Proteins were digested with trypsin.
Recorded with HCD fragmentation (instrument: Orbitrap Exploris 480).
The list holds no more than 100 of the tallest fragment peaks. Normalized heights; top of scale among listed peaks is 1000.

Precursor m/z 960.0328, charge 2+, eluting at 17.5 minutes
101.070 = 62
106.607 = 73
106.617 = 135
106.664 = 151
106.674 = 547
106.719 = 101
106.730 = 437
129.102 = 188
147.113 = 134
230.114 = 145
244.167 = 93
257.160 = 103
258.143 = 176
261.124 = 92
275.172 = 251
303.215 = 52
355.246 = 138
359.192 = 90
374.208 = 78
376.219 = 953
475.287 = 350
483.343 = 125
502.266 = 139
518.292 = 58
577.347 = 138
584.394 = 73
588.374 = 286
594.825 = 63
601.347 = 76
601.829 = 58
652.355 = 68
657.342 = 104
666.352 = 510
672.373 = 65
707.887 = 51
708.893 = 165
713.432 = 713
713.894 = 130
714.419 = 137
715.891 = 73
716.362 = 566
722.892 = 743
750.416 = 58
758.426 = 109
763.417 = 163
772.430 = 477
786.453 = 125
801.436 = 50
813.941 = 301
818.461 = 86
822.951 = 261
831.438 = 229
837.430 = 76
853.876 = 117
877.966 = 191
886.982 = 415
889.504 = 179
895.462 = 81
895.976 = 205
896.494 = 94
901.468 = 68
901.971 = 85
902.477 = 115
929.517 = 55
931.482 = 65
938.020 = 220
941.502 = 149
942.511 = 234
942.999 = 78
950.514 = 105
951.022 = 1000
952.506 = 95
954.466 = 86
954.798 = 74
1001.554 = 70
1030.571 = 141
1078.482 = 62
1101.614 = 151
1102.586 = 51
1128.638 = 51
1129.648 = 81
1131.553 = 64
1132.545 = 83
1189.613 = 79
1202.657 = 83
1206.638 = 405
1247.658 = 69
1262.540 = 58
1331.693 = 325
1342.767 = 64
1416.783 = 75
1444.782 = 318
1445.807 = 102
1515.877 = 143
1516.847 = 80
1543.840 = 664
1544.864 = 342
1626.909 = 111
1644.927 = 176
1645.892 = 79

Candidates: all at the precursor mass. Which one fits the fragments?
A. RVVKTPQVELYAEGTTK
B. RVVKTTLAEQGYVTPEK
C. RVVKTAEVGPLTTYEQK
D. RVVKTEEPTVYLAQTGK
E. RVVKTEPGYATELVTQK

Answer: E

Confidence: firm
Peaks accounted for: 951.022 is parent-H2O 2+ | 376.219 is y3 | 722.892 is b13 2+ | 713.432 is b6 | 1543.840 is b14 | 666.352 is b12 2+ | 772.430 is b14 2+ | 886.982 is b16 2+ | 1206.638 is y11 | 475.287 is y4 | 1331.693 is b12 | 1444.782 is b13 | 813.941 is b15-H2O 2+ | 588.374 is y5 | 822.951 is b15 2+ | 275.172 is y2 | 877.966 is b16-H2O 2+ | 129.102 is y1-H2O | 889.504 is y8 | 258.143 is y2-NH3 | 763.417 is b14-H2O 2+ | 1101.614 is b10 | 230.114 is internal TQ | 1030.571 is b9 | 355.246 is b3 | 147.113 is y1 | 713.894 is b13-H2O 2+ | 483.343 is b4 | 1626.909 is b15-H2O | 657.342 is b12-H2O 2+ | 257.160 is y2-H2O | 359.192 is y3-NH3 | 818.461 is y7 | 1202.657 is b11 | 1189.613 is y11-NH3 | 1645.892 is y15-H2O | 1416.783 is a13 | 584.394 is b5 | 594.825 is y11-H2O 2+ | 101.070 is immonium Q | 601.829 is b11 2+ | 801.436 is y7-NH3